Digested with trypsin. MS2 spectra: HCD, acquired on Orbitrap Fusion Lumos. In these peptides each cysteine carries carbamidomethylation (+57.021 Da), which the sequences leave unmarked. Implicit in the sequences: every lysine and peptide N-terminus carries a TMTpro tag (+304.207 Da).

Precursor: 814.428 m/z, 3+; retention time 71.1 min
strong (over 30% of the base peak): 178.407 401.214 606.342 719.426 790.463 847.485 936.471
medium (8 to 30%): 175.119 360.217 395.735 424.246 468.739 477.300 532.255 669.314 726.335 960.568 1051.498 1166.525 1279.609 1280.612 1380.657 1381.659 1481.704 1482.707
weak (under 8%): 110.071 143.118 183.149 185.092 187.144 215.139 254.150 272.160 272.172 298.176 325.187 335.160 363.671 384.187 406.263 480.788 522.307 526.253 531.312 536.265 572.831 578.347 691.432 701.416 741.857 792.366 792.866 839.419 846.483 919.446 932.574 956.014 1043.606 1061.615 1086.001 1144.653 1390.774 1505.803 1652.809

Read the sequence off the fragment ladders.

A neutral mass of 2440.262 Da follows from the precursor at m/z 814.428 with charge 3+.

y ladder (C-terminus first), start = water + proton (19.018):
y1 175.119: +156.101 = R
y3 401.214: +226.095 = maybe E + P; order not shown
y4 532.255: +131.041 = M
y5 669.314: +137.059 = H
y6 726.335: +57.021 = G
y7 839.419: +113.084 = L/I
y8 936.471: +97.052 = P
y9 1051.498: +115.027 = D
y10 1166.525: +115.027 = D
y11 1279.609: +113.084 = L/I
y12 1380.657: +101.048 = T
y13 1481.704: +101.047 = T
Gap between the last y ion and the whole peptide (MH+): 959.57 = unidentified residues

Take a proton (1.007) as the start and read the b series from the N-terminus:
b1 406.263: +405.256 = T with the terminal +304.21
b2 477.300: +71.037 = A
b3 606.342: +129.042 = E
b4 719.426: +113.084 = L/I
b5 790.463: +71.037 = A
b6 847.485: +57.022 = G
b7 960.568: +113.083 = L/I
b8 1061.615: +101.047 = T
b? 1390.774: +329.159 = unidentified residues
b? 1505.803: +115.029 = D

So far the sequence reads TAELAGLTTLDDPLGHM[226.095 Da]R, with masses in place of the unread parts. L stands for leucine or isoleucine, which have the same mass.

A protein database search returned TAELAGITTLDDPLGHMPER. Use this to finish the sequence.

PE accounts for the 226.095 gap (calc. 226.095).
Whole peptide: calculated 2440.259 Da, measured 2440.262.

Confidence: 99%
Peak identities: 175.119 (y1), 401.214 (y3), 532.255 (y4), 669.314 (y5), 335.160 (y5²⁺), 726.335 (y6), 363.671 (y6²⁺), 839.419 (y7), 936.471 (y8), 468.739 (y8²⁺), 1051.498 (y9), 526.253 (y9²⁺), 1166.525 (y10), 1279.609 (y11), 1380.657 (y12), 1481.704 (y13), 406.263 (b1), 477.300 (b2), 606.342 (b3), 719.426 (b4), 790.463 (b5), 847.485 (b6), 960.568 (b7), 1061.615 (b8), 1390.774 (b11), 1505.803 (b12), 384.187 (y3-NH3), 919.446 (y8-NH3), 701.416 (b4-H2O), 1043.606 (b8-H2O), 1144.653 (b9-H2O), 578.347 (a3), 691.432 (a4), 932.574 (a7), 187.144 (int. IT-CO), 215.139 (int. IT), 254.150 (int. GIT-H2O), 272.160 (int. GIT), 536.265 (int. PLGHM), 110.071 (immonium H), 1280.612 (y11 13C), 1381.659 (y12 13C), 1482.707 (y13 13C)